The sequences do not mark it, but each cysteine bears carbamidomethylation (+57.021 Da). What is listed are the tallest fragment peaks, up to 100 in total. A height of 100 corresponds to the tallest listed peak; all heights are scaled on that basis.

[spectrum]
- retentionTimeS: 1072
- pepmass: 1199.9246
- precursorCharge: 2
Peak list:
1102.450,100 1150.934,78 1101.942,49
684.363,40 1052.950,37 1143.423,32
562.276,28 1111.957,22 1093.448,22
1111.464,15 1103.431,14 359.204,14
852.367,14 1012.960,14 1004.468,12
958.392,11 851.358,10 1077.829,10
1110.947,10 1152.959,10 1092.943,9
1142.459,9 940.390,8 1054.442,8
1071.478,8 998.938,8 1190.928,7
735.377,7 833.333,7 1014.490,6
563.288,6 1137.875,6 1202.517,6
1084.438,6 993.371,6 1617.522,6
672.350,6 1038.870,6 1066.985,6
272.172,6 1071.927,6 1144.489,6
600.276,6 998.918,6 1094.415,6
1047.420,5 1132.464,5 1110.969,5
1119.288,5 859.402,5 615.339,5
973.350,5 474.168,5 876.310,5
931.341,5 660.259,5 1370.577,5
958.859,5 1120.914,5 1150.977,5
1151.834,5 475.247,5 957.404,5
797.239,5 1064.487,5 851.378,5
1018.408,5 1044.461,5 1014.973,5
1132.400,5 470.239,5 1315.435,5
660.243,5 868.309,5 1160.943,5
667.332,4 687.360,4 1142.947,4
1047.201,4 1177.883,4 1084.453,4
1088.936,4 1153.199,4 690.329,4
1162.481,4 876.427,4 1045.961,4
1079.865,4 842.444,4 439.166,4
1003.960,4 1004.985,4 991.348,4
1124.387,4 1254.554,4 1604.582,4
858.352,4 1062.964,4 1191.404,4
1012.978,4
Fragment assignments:
y2	272.172
y3	359.204
y6	684.363
y7	851.358
b5	660.259
b8	957.404
b9	1124.387
y4-H2O	470.239
y6-NH3	667.332
b4-H2O	475.247
b5-H3PO4	562.276
b8-H3PO4	859.402
b13-H3PO4	1617.522
precursor-H3PO4++	1150.934
precursor-H2O++	1190.928
precursor-NH3++	1191.404
Matches: {"HAQRS[Phospho]PEAS[Phospho]QT[Phospho]DS[Phospho]PVESPR": 0.65}

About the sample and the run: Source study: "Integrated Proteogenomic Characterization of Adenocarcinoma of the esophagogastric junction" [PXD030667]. The origin of the sample is Homo sapiens. Proteins were proteolysed with trypsin. Which instrument? autoflex.